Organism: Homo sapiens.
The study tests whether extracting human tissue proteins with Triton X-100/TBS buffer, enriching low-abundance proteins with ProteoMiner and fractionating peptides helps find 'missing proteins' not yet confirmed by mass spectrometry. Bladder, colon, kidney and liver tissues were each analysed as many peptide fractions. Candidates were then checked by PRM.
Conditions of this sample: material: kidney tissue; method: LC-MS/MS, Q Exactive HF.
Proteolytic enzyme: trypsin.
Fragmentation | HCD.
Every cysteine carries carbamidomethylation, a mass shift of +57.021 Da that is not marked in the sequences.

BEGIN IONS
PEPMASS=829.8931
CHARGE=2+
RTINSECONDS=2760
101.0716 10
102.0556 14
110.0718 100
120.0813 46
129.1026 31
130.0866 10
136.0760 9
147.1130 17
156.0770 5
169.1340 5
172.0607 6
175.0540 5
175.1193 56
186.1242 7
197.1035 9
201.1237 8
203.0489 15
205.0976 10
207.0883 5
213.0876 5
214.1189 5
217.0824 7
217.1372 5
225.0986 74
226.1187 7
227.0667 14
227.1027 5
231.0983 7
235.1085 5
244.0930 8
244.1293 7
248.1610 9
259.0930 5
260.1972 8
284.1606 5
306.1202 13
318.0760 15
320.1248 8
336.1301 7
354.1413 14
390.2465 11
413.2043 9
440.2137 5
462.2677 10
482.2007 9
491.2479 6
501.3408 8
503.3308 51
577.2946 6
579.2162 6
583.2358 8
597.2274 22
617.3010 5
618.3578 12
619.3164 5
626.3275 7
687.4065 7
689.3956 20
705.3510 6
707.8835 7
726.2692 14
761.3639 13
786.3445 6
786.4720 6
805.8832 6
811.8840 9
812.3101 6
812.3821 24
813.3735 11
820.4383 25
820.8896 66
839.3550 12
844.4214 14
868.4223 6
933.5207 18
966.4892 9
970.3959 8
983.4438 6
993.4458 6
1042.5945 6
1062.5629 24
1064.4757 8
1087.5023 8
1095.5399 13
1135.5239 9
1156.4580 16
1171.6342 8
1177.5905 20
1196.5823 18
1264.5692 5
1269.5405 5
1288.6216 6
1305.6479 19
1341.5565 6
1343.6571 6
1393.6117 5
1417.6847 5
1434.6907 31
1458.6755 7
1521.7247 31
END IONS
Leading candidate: HSEQDELMADISKR
Certainty: 80%
Runners-up: HSEQN[Deamidated]ELMADISKR, 10%
Precursor neutral mass: 1657.772 Da
Peak assignments for the first candidate: 175.12 y1, 390.25 y3, 503.33 y4, 618.36 y5, 689.40 y6, 820.44 y7, 933.52 y8, 1062.56 y9, 1177.59 y10, 1305.65 y11, 1434.69 y12, 1521.72 y13, 761.36 y13 2+, 225.10 b2, 354.14 b3, 482.20 b4, 597.23 b5, 726.27 b6, 839.36 b7, 970.40 b8, 1156.46 b10, 1269.54 b11, 1288.62 y11-NH3, 207.09 b2-H2O, 336.13 b3-H2O, 579.22 b5-H2O, 197.10 a2, 820.89 precursor-H2O 2+, 201.12 IS internal, 217.08 SE internal, 244.09 QD internal, 101.07 Q immonium, 102.06 E immonium, 110.07 H immonium